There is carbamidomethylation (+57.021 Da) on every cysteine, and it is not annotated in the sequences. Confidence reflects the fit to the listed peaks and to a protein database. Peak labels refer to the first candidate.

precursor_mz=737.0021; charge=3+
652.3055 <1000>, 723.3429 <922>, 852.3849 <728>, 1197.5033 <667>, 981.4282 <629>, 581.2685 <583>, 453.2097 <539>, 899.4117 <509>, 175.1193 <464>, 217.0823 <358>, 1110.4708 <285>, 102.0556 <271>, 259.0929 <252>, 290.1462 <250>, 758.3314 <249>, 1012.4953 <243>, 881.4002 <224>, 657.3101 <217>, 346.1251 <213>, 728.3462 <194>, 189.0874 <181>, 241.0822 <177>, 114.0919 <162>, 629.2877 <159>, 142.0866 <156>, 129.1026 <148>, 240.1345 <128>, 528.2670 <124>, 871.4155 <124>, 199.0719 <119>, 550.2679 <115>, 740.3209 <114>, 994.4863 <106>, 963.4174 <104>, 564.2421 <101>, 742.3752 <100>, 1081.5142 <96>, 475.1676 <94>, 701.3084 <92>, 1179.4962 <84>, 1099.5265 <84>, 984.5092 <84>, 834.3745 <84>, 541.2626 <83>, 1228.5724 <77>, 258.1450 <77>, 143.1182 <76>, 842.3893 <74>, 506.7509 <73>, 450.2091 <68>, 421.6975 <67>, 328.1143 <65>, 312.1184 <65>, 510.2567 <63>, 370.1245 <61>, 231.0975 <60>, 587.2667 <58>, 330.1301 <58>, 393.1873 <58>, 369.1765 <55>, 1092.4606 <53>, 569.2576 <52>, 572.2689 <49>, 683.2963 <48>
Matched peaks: 175.1193 y1 +R, 290.1462 y2 +D, 453.2097 y3 +Y, 581.2685 y4 +Q, 652.3055 y5 +A, 723.3429 y6 +A, 852.3849 y7 +E, 981.4282 y8 +E, 1110.4708 y9 +E, 1197.5033 y10 +S, 142.0866 b1 +(ac)-V, 528.2670 b4 +EKE, 657.3101 b5 +E, 728.3462 b6 +A, 393.1873 b7²⁺ +G, 842.3893 b8 +G, 421.6975 b8²⁺, 899.4117 b9 +G, 450.2091 b9²⁺, 1012.4953 b10 +I, 506.7509 b10²⁺, 1099.5265 b11 +S, 550.2679 b11²⁺, 1228.5724 b12 +E, 564.2421 y4-NH3, 834.3745 y7-H2O, 963.4174 y8-H2O, 1092.4606 y9-H2O, 1179.4962 y10-H2O, 510.2567 b4-H2O, 881.4002 b9-H2O, 994.4863 b10-H2O, 1081.5142 b11-H2O, 541.2626 b11-H2O²⁺, 114.0919 a1, 871.4155 a9, 189.0874 int(SE-CO), 199.0719 int(SE-H2O), 217.0823 int(SE), 231.0975 int(EE-CO), 240.1345 int(EK-H2O), 241.0822 int(EE-H2O), 258.1450 int(EK), 259.0929 int(EE), 312.1184 int(EEA-H2O), 328.1143 int(SEE-H2O), 330.1301 int(EEA), 346.1251 int(SEE), 475.1676 int(SEEE), 102.0556 imm E
Peptide call: (ac)-VEKEEAGGGISEEEAAQYDR
Probability correct: 99%
Next best: -
Theoretical neutral mass: 2207.9819 Da
Precursor mass error: +1.2 ppm
Share of listed intensity explained: 90%
Bond coverage: 17 of 19
Species: Homo sapiens
Neutral mass: 2207.984 Da
Stretches of unproven order: E2-E4

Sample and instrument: Sampled organism(s): Homo sapiens. Sample details: material: bladder tissue; method: LC-MS/MS, Q Exactive HF. enzyme=trypsin. Precursors were fragmented using HCD.